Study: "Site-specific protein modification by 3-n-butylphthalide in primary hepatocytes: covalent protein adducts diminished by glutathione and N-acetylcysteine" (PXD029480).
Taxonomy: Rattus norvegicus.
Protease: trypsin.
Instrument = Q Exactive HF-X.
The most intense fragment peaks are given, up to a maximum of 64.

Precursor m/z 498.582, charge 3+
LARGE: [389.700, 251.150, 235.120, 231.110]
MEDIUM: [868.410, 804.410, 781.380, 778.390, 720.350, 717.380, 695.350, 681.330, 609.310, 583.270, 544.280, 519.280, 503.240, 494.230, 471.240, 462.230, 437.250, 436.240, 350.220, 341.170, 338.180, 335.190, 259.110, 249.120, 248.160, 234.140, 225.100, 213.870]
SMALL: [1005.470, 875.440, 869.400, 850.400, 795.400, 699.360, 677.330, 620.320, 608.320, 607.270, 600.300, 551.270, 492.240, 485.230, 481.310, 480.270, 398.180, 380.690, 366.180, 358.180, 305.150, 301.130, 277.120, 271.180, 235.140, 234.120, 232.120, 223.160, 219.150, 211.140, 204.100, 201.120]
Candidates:
1. EFVIHSPTM[Oxidation]TSTK 0.98
Backbone bonds with an ion: 8 of 12 | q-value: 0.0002 | Specificity: one end was not made by the enzyme | Residues whose order the peaks leave open: E1-F2, V3-I4, P7-T8, T12-K13
Peak identities: {"a2": 249.120, "y9-H2O^2": 494.230, "y9^2": 503.240, "y8": 868.410, "y4": 436.240, "y7": 781.380, "y7-CH4SO": 717.380, "y3": 335.190, "y2": 248.160, "y5-CH4SO": 519.280, "y8-CH4SO": 804.410, "y5": 583.270, "int. IHS": 338.180, "b6-H2O": 695.350, "y11^2": 609.310, "int. VIH": 350.220, "b2-H2O": 259.110, "y9-CH4SO^2": 471.240, "int. VIHS": 437.250, "b5-H2O": 608.320, "b3-H2O": 358.180, "b2": 277.120, "y8-H2O": 850.400, "y10-NH3^2": 551.270, "y9": 1005.470, "y11-H2O^2": 600.300}